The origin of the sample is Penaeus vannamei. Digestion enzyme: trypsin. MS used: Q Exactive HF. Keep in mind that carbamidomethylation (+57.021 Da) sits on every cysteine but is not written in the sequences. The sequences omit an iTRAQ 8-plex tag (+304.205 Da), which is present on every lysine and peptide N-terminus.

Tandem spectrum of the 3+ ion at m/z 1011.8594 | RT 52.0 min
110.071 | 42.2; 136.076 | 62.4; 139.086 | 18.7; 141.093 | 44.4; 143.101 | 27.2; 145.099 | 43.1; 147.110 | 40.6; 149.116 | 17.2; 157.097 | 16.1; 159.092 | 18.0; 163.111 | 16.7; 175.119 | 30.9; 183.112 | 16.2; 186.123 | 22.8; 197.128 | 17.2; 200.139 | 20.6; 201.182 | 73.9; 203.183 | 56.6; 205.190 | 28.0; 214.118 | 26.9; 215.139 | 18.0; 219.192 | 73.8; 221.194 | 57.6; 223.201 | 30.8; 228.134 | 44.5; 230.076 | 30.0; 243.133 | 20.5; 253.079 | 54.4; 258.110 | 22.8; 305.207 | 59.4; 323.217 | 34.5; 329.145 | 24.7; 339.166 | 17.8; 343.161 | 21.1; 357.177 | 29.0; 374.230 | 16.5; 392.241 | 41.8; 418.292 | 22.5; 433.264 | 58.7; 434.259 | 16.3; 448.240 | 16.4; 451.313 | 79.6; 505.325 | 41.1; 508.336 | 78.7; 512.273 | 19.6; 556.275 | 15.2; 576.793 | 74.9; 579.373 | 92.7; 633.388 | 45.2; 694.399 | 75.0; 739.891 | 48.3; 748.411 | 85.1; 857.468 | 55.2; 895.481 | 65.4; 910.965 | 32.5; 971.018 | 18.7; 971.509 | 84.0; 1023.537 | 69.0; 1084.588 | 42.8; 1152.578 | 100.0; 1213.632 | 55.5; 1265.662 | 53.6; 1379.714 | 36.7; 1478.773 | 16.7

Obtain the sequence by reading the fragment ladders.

Precursor: m/z 1011.8594; charge: 3+; neutral mass: 3032.556 Da.

Reading the y ions from the C-terminus, with water plus a proton (19.018) as the start:
y1 451.313: +432.295 = K(+304.21)
y2 508.336: +57.023 = G
y3 579.373: +71.037 = A
y4 694.399: +115.026 = D
y5 857.468: +163.069 = Y
y6 971.509: +114.041 = N
y7 1084.588: +113.079 = L/I
y8 1213.632: +129.044 = E
Between the last y ion and the whole peptide (MH+): 1819.93 = a gap, not read here

b-ion ladder, read starting at the N-terminus, from a single proton (1.007):
b1 392.241: +391.234 = S with the terminal +304.21
b2 505.325: +113.084 = L/I
b3 633.388: +128.063 = Q
b4 748.411: +115.023 = D
b5 895.481: +147.070 = F
b6 1023.537: +128.056 = Q
b7 1152.578: +129.041 = E
b8 1265.662: +113.084 = L/I
b9 1379.714: +114.052 = N
b10 1478.773: +99.059 = V

Given the precursor mass, the b ion at 1478.773 and the y ion at 1213.632 break bonds that are 342.17 apart: possibly R + W (order not shown)

So far the sequence reads SLQDFQELNV(342.17 Da)ELNYDAGK, with masses in place of the unread parts. Leu and Ile weigh the same, so both are written L.

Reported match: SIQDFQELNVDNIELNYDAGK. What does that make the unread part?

The gap of 342.17 is DNI, calculated 342.154.
Peptide mass: 3032.555 Da (calculated).

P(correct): 0.99
Peak identities:
| m/z | ion |
|---|---|
| 451.313 | y1 |
| 508.336 | y2 |
| 579.373 | y3 |
| 694.399 | y4 |
| 857.468 | y5 |
| 971.509 | y6 |
| 1084.588 | y7 |
| 1213.632 | y8 |
| 392.241 | b1 |
| 505.325 | b2 |
| 633.388 | b3 |
| 748.411 | b4 |
| 895.481 | b5 |
| 1023.537 | b6 |
| 1152.578 | b7 |
| 1265.662 | b8 |
| 1379.714 | b9 |
| 1478.773 | b10 |
| 186.123 | internal NV-28 |
| 200.139 | internal LN-28 |
| 214.118 | internal NV |
| 215.139 | internal EL-28 |
| 228.134 | internal LN |
| 230.076 | internal DN |
| 243.133 | internal EL |
| 329.145 | internal NVD |
| 343.161 | internal DNI |
| 357.177 | internal IQD |
| 136.076 | immonium Y |